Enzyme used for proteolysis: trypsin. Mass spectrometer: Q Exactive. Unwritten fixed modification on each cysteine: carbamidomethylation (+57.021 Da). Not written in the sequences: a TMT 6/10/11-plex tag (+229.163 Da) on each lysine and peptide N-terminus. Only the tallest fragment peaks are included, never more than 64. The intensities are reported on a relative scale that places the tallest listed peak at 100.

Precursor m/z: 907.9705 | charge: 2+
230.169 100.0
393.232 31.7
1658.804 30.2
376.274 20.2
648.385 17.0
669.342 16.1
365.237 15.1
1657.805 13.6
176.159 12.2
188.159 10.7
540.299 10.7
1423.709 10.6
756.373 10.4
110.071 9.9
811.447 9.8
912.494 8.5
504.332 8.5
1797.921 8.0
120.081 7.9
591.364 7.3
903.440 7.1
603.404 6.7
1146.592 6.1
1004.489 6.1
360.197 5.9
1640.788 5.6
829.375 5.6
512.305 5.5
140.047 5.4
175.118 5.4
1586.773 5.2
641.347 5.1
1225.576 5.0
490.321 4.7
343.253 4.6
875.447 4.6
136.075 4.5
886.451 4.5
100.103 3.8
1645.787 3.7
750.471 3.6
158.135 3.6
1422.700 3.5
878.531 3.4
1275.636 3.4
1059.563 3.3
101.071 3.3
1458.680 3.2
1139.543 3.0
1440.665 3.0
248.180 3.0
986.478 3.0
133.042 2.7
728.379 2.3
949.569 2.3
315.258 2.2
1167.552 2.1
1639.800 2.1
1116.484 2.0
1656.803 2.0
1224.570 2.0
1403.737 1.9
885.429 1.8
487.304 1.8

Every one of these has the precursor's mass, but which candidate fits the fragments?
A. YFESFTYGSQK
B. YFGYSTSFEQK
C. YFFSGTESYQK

A, sequence YFESFTYGSQK. b and y ions with a match: 18 for A, 6 for B and 6 for C.

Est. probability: 0.99
Ions assigned: 230.169 [cleaved tag], 393.232 [b1], 376.274 [y1], 648.385 [y4], 669.342 [b3], 365.237 [a1], 540.299 [b2], 756.373 [b4], 811.447 [y5], 912.494 [y6], 504.332 [y2], 120.081 [imm(F)], 591.364 [y3], 903.440 [b5], 1146.592 [y8], 1004.489 [b6], 512.305 [a2], 641.347 [a3], 875.447 [a5], 136.075 [imm(Y)], 1422.700 [y10], 1275.636 [y9], 1059.563 [y7], 101.071 [imm(Q)], 986.478 [b6-H2O], 728.379 [a4], 1167.552 [b7], 1224.570 [b8], 885.429 [b5-H2O], 487.304 [y2-NH3]